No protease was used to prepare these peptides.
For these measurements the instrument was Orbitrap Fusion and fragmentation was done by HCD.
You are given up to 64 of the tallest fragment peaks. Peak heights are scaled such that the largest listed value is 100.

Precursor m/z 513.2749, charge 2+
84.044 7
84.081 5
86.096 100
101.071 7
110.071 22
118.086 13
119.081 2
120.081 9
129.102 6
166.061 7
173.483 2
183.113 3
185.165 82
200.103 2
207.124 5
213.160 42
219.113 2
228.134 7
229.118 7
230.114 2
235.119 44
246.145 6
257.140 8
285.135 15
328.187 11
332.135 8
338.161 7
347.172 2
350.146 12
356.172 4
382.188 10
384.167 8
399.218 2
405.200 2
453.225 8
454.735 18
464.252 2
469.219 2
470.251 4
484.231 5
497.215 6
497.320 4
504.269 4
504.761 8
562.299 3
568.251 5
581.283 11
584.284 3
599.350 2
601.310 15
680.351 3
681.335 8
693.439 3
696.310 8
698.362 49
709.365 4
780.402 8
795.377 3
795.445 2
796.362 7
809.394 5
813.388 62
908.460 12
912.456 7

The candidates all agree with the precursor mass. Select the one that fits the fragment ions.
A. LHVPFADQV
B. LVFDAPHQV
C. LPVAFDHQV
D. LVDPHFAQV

It is D, LVDPHFAQV. Matching b and y ions: 6 for A, 8 for B, 6 for C and 14 for D.

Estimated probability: 99%
What each peak is: 84.044 is Imm-Q-NH3; 86.096 is Imm-L/I; 101.071 is Imm-Q; 110.071 is Imm-H; 118.086 is y1; 120.081 is Imm-F; 185.165 is a2; 200.103 is internal-AQ; 207.124 is internal-PH-CO; 213.160 is b2; 219.113 is internal-FA; 228.134 is y2-H2O; 229.118 is y2-NH3; 235.119 is internal-PH; 246.145 is y2; 257.140 is internal-HF-CO; 285.135 is internal-HF; 328.187 is b3; 347.172 is internal-FAQ; 350.146 is internal-DPH; 356.172 is internal-HFA; 382.188 is internal-PHF; 453.225 is internal-PHFA; 454.735 is b8^2+; 464.252 is y4; 484.231 is internal-HFAQ; 497.215 is internal-DPHF; 504.269 is p-H2O^2+; 504.761 is p-NH3^2+; 562.299 is b5; 581.283 is internal-PHFAQ; 584.284 is y5-NH3; 601.310 is y5; 681.335 is y6-NH3; 698.362 is y6; 709.365 is b6; 780.402 is b7; 795.377 is y7-H2O; 796.362 is y7-NH3; 813.388 is y7; 908.460 is b8; 912.456 is y8